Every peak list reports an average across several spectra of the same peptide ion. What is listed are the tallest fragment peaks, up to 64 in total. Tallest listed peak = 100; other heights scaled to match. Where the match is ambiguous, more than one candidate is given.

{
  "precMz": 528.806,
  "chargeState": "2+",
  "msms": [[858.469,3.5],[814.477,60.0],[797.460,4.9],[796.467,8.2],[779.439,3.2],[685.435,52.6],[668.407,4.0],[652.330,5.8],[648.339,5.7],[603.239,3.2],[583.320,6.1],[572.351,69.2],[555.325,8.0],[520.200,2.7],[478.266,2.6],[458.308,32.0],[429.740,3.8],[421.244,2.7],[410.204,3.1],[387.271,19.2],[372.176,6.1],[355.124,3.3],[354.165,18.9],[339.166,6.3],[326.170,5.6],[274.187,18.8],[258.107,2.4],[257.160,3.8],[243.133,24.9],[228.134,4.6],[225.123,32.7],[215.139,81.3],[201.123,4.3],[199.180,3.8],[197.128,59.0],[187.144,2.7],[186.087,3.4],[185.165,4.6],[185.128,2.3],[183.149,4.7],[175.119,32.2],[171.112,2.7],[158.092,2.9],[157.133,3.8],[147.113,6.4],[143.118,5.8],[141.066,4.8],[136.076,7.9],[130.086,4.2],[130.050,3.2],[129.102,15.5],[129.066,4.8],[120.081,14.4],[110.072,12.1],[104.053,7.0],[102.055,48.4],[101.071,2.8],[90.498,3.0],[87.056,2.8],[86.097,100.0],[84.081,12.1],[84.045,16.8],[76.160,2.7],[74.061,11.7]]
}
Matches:
  ELELNALVR	99%
Modified residues: none | Share of listed intensity explained: 72% | Cleavages seen: 7 of 8 | Protein: Sulfate adenylyltransferase subunit 1 (cysN, P23845) | Position in protein: 452-460
Annotated peaks: y1 (175.119), y2 (274.187), y3 (387.271), y4 (458.308), y5 (572.351), y6 (685.435), y7 (814.477), b2 (243.133), b3 (372.176), y1-NH3 (158.092), y2-NH3 (257.160), y5-NH3 (555.325), y6-NH3 (668.407), y7-H2O (796.467), b2-H2O (225.123), b3-H2O (354.165), b6-H2O (652.330), a1 (102.055), a2 (215.139), int. AL-CO (157.133), int. AL (185.128), int. NA (186.087), int. LN (228.134), immonium E-H2O (84.045), immonium L/I (86.097), immonium N (87.056), y7-H2O iso1 (797.460)

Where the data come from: organism=Escherichia coli. Note that fragmentation was by HCD.